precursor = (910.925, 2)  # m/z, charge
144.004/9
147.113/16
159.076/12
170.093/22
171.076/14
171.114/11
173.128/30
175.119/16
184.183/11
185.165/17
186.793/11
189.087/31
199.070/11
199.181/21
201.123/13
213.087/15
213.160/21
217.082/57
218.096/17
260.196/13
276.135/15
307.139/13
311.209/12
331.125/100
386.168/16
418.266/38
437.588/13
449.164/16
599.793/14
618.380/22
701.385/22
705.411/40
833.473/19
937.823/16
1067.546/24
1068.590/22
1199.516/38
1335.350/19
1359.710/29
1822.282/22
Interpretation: SENMYESFQSSLGTIK
Reliability: near certain
Runners-up: none close
PTMs: none; Formula: C78H121N19O29S; Explained intensity: 40%; Bonds covered: 8 of 15; Neutral mass: 1819.835 Da; Order taken from the database: S1-E2, M4-F8, S11-L12, G13-T14
What each peak is: 147.113: y1, 260.196: y2, 418.266: y4, 618.380: y6, 705.411: y7, 833.473: y8, 217.082: b2, 331.125: b3, 199.070: b2-18, 189.087: a2

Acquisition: The material is from Madurella mycetomatis. Madurella mycetomatis grain formation was studied in a Galleria mellonella larval infection model by transcriptomics. Sample conditions: strain: MM55; material: mycelia; treatment: iron limitation; time: 7 days; medium: iron-deplete yeast nitrogen base with glucose and glutamine, pH 6.5; extract: SDS lysate, FASP tryptic digest. Cleavage enzyme: trypsin. The instrument was Q Exactive, and the fragmentation method was HCD.